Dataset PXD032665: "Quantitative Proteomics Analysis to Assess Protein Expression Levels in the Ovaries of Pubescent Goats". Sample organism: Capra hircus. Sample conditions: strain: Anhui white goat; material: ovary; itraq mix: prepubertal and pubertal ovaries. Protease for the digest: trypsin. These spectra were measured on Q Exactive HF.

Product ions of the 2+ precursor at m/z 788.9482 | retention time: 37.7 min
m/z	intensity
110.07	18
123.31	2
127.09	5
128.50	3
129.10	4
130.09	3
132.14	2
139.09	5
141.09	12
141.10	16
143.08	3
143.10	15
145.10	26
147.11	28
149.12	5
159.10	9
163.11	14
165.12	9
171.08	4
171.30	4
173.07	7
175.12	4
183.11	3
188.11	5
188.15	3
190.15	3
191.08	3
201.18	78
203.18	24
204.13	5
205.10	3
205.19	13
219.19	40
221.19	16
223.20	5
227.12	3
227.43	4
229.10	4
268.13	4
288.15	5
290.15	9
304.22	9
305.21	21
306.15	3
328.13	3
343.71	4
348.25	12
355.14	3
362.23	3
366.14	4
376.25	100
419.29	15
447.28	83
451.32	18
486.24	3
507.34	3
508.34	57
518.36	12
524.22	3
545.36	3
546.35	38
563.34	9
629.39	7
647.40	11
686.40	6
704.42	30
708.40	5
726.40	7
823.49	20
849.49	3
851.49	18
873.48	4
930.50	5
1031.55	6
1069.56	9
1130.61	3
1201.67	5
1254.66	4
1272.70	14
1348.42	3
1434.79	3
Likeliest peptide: (+304.21)-AAVTGFW(+31.99)GK(+304.21), probability 0.90
Theoretical neutral mass: 1575.8871 Da
Error: -3.3 ppm
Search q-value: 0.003
Explained peaks: {"b1": 376.25, "b2": 447.28, "y2": 508.34, "b3": 546.35, "b5": 704.42, "tag ion": 305.21, "a6": 823.49, "b6": 851.49, "y1": 451.32, "a2": 419.29, "a3": 518.36, "a1": 348.25, "b4": 647.40, "b7": 1069.56, "y3": 726.40, "b4-H2O": 629.39, "y6": 1031.55, "b5-H2O": 686.40, "y5": 930.50, "y3-H2O": 708.40, "int FW(+31.99)": 366.14, "y4": 873.48, "y7": 1130.61, "int GF": 205.10}